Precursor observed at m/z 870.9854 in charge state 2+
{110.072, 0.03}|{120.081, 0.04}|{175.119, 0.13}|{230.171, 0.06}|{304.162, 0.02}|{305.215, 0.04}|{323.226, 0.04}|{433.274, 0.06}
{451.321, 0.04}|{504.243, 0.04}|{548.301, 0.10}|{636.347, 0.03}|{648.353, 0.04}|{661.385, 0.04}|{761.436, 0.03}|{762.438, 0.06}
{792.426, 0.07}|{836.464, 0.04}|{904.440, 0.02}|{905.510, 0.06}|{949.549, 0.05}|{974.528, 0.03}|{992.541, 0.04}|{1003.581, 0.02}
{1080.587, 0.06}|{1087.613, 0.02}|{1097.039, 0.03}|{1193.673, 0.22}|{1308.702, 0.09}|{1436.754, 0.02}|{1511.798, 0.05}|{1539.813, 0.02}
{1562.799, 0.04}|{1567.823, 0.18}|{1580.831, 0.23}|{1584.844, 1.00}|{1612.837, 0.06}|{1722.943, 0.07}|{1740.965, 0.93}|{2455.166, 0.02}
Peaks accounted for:
y1 +R	175.119
y5	636.347
y7 +SI	836.464
y8 +L	949.549
y9 +M	1080.587
y10 +L	1193.673
y11 +D	1308.702
b1 +[TMTpro]-Q	433.274
b2 +D	548.301
b3 +L	661.385
b4 +M	792.426
b5 +L	905.510
b6 +S	992.541
b6-H2O	974.528
b7-H2O	1087.613
prec	1740.965
F immonium	120.081
intact tag	305.215
Sequence: [TMTpro]-QDLMLSITNFVR
Probability correct: 99%
PTMs: a TMTpro tag on the N-terminus
Precursor mass error: -0.1 ppm
Intensity explained: 49%
Protein match: Patatin-like phospholipase domain-containing protein 4 isoform X2 (PNPLA4, A0A9F2QWY0)
Protein positions: 311-322

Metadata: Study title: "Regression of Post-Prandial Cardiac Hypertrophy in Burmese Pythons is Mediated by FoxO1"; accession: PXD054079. Sample species: Python bivittatus. Sample conditions: material: heart ventricle tissue; mixed: pooled feeding timepoints (TMT multiplex). Protein cleavage by trypsin. Which instrument? Q Exactive HF-X. Charge deconvolution was applied to those fragments whose charge was readable.